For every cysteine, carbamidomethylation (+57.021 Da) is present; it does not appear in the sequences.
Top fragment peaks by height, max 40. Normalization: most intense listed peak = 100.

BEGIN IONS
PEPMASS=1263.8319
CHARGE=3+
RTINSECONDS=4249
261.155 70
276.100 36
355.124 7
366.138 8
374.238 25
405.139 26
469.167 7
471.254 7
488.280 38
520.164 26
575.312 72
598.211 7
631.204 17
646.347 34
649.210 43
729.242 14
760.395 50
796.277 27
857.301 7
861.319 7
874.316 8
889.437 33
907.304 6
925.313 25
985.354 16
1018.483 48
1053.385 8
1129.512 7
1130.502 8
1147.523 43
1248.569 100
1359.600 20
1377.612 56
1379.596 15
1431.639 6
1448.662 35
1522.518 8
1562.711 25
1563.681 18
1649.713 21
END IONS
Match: M(ox)QEDEFEQDNQEQEDDNSNAETEEENASNINK (prob. 99%)
Modified residues: oxidation on M1
Formula: C147H221N43O73S
Theoretical neutral mass: 3788.4624 Da
Precursor error: +3.0 ppm
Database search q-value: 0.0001
Fragment matches:
- y2, 261.155
- y3, 374.238
- y4, 488.280
- y5, 575.312
- y6, 646.347
- y7, 760.395
- y8, 889.437
- y9, 1018.483
- y10, 1147.523
- y11, 1248.569
- y12, 1377.612
- y13, 1448.662
- y14, 1562.711
- y15, 1649.713
- b2, 276.100
- b3, 405.139
- b4, 520.164
- b5, 649.210
- b6, 796.277
- b7, 925.313
- b8, 1053.385
- y4-NH3, 471.254
- y10-H2O, 1129.512
- y10-NH3, 1130.502
- y12-H2O, 1359.600
- y13-NH3, 1431.639
- b5-H2O, 631.204
- b7-CH4SO, 861.319
- b7-H2O, 907.304
- b12-NH3, 1522.518

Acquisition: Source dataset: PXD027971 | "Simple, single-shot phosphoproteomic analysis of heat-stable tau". Species listed for the study: Macaca mulatta and Rattus norvegicus. The study develops an antibody-free, single-shot LC-MS/MS method to profile phosphorylation across the whole heat-stable tau protein, first in young versus aged rat frontal cortex and then in rhesus macaque prefrontal cortex. Macaques of different ages, young (<18 years) and aged (>18 years), including an aged animal with known low tau phosphorylation, were analysed. Each sample was run as total lysate and after TiO2 phosphopeptide enrichment, using either DTT or TCEP reduction. Recorded for this sample: material: dorsolateral prefrontal cortex; time: 7 years of age; age group: young; extract: heat-stable fraction, TiO2 phosphopeptide enrichment. Digested with trypsin. Instrument | Q Exactive.